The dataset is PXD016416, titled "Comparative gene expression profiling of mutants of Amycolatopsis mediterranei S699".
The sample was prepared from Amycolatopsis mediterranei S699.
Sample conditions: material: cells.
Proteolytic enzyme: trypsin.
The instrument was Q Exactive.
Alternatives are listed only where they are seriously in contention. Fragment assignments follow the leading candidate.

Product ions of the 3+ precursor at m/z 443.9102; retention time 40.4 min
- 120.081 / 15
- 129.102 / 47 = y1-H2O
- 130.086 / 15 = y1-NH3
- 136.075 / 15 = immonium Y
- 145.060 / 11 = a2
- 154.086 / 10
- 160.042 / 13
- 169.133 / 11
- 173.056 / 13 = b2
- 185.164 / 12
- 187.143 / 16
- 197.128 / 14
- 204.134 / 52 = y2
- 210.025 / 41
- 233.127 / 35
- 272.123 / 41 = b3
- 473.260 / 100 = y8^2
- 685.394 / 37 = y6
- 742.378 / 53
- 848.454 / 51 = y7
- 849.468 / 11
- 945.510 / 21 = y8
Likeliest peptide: DGVLPYLRPDGK
Assignment confidence: firm, 99%
Mods: none
Theoretical neutral mass: 1328.7089 Da
Mass error: -0.1 ppm
Bond coverage: 6 of 11
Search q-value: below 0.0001